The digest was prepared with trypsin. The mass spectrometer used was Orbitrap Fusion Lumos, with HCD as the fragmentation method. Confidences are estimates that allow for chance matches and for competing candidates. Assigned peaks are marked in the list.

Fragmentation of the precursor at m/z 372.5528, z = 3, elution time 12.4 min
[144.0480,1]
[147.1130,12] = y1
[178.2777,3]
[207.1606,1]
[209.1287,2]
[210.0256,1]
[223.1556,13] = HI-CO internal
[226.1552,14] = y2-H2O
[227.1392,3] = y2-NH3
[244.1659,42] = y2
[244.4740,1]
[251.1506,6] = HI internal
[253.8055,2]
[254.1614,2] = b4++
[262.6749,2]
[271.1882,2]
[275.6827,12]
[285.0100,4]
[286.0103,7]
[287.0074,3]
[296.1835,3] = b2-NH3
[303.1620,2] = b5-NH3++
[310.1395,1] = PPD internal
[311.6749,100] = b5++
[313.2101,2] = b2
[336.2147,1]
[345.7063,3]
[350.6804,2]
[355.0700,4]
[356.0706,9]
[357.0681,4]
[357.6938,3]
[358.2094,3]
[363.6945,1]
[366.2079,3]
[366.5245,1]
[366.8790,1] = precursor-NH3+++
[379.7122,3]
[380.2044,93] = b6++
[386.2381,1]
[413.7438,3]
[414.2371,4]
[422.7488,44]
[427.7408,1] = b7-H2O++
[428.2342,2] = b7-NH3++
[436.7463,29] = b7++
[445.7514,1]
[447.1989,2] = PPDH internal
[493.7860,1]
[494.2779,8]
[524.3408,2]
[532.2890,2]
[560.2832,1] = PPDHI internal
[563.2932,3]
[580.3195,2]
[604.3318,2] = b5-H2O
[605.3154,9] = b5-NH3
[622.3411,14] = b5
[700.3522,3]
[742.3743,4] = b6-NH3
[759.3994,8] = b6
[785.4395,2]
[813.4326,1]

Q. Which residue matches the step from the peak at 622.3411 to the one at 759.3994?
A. Difference 137.0583, in line with histidine (H) (residue mass 137.0589).

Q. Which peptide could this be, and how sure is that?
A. RRPPDHIPK
Assignment confidence: 0.99
Close rivals: none

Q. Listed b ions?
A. b2, b4, b5, b6 and b7.

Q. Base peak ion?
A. The peak at m/z 311.6749 is the ion b5++, which here means the first 5 residues (RRPPD), charge 2+.